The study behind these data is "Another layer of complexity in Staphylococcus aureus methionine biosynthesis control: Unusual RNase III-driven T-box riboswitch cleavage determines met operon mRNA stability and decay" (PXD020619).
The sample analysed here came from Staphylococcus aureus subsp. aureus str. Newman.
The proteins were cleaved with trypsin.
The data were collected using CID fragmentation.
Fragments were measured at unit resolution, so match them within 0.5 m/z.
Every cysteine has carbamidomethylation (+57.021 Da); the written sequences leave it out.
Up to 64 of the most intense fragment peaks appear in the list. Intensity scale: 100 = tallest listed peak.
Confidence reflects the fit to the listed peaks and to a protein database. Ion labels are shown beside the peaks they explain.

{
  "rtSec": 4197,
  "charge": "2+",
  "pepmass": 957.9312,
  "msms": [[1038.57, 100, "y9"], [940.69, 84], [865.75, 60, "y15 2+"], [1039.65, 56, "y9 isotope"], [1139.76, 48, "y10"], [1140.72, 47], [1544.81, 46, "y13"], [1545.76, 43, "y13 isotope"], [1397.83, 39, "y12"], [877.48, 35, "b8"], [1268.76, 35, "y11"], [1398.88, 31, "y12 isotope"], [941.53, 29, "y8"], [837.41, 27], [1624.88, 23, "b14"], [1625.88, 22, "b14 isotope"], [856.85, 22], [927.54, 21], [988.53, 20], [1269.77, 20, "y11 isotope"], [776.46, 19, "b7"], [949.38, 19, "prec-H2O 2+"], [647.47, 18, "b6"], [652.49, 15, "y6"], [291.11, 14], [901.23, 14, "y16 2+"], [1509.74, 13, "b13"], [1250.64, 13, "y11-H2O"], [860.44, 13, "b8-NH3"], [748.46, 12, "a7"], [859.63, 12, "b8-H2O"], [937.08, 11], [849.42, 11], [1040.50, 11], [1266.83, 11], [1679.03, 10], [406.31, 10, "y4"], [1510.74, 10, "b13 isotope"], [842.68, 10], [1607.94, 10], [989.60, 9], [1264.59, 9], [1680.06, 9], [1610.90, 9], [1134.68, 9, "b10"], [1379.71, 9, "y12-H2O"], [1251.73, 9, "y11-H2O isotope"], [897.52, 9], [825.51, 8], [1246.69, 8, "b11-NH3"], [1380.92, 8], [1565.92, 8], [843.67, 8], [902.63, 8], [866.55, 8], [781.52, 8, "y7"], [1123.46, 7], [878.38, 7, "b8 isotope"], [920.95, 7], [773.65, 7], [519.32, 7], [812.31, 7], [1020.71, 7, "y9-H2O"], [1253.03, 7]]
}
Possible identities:
1. NAGKFEETPCEFVDGSK | almost certain, 99%
Elemental formula: C82H123N21O30S
Calculated monoisotopic mass: 1913.8465 Da
Matched intensity: 65%
Bond coverage: 12 of 16
From protein: Uncharacterized protein (CNH36_10560, A0AAP2JV11)
Residues: 13-29
Organism: Staphylococcus aureus
Neutral mass: 1913.848 Da